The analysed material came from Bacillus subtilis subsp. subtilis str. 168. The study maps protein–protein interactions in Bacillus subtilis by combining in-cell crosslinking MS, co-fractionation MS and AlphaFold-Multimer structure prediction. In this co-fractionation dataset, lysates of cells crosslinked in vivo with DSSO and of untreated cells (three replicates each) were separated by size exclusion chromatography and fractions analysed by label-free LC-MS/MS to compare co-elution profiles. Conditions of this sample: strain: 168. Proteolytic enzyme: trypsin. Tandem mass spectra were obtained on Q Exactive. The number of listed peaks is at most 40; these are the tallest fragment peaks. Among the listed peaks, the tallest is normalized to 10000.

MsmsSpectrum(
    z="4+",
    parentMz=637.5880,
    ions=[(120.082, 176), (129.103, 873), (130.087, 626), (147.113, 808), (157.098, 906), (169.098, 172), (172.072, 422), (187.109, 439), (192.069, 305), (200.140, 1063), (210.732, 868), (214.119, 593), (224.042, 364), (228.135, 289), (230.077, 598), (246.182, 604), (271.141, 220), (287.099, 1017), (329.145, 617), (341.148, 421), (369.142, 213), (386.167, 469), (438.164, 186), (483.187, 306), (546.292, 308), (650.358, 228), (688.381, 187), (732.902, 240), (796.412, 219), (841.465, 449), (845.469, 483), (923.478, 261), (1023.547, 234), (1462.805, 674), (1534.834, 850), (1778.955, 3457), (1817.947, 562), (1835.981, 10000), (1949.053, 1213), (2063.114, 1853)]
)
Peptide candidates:
- VGNDVNIGPFAHIRPDSVIGNEVK (confidence 0.99)
Modified residues: none; Molecular formula: C112H179N33O35; Calculated monoisotopic mass: 2546.3241 Da; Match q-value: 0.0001; Protein match: Bifunctional protein GlmU (glmU, P14192); Position in protein: 320-343; Species: Bacillus subtilis; Measured neutral mass: 2546.323 Da; Order taken from the database: V1-G2, A11-D16, S17-I19, G20-E22
Peak labels:
y1	147.113
y2	246.182
y5	546.292
y8	845.469
y14	1534.834
y15(2+)	841.465
y16	1778.955
y17	1835.981
y18	1949.053
y18(3+)	650.358
y19	2063.114
y19(3+)	688.381
b2	157.098
b3	271.141
b4	386.167
y1-17	130.087
y17-18	1817.947
y19-17(2+)	1023.547
b4-17	369.142
a2	129.103
SV-18 internal	169.098
GN internal	172.072
SV internal	187.109
NI-28 internal	200.140
VN internal	214.119
NI internal	228.135
ND internal	230.077
GND internal	287.099
NDV internal	329.145
Imm-F	120.082